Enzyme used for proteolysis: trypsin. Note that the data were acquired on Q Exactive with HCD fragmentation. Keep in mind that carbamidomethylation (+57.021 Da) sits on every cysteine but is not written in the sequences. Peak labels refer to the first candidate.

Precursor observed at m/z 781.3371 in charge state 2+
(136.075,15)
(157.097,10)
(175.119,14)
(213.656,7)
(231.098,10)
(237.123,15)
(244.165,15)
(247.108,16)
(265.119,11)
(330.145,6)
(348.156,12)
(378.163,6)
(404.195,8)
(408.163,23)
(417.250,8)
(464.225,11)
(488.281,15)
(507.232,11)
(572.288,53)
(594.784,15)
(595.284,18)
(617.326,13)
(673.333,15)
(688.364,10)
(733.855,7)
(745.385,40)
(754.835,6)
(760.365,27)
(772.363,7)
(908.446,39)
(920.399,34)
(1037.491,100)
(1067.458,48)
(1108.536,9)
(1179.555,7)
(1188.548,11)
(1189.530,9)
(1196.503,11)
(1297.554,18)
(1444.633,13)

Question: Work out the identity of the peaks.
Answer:
244.17 y2 +PK
404.20 y3 +C
572.29 y5 +PA
673.33 y6 +T
760.37 y7 +S
920.40 y8 +C
1067.46 y9 +F
1196.50 y10 +E
1297.55 y11 +T
265.12 b2 +YT
247.11 b2-H2O
348.16 b3-H2O
237.12 a2
231.10 internal-TE
378.16 internal-TEF
136.08 immonium Y

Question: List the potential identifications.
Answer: YTTEFCSTPACPK
ID confidence: 99%

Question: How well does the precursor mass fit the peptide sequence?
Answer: m/z (calc) = 781.3367; error = +0.5 ppm.

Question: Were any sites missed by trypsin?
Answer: No, none.